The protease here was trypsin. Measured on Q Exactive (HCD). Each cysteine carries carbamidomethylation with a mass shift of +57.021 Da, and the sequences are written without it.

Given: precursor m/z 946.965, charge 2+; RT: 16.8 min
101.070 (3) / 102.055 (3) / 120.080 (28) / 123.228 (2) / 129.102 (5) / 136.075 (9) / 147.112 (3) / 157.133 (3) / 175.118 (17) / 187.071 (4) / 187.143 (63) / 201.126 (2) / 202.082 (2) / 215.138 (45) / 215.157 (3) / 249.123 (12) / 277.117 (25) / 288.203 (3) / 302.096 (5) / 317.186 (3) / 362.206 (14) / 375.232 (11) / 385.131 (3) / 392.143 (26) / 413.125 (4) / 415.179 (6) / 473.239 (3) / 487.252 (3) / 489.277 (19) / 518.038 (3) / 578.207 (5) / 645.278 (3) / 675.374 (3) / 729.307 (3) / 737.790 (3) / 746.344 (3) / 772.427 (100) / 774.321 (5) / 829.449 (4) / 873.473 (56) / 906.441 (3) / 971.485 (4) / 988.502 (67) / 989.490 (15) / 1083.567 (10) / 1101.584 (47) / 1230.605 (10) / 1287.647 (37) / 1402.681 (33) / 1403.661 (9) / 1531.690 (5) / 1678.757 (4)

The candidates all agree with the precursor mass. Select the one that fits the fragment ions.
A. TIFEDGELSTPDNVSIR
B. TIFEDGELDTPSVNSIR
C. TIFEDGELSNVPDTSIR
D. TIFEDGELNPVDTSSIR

Final answer: B, TIFEDGELDTPSVNSIR.

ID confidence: 0.99
Fragment ions: 102.055 -> immonium E, 120.080 -> immonium F, 175.118 -> y1, 187.071 -> GE internal, 187.143 -> a2, 202.082 -> NS internal, 215.138 -> b2, 249.123 -> FE-28 internal, 277.117 -> FE internal, 288.203 -> y2, 302.096 -> EDG internal, 362.206 -> b3, 375.232 -> y3, 392.143 -> FED internal, 415.179 -> DGEL internal, 473.239 -> b4-18, 489.277 -> y4, 645.278 -> b6-18, 675.374 -> y6, 772.427 -> y7, 774.321 -> b7-18, 873.473 -> y8, 988.502 -> y9, 1083.567 -> y10-18, 1101.584 -> y10, 1287.647 -> y12, 1402.681 -> y13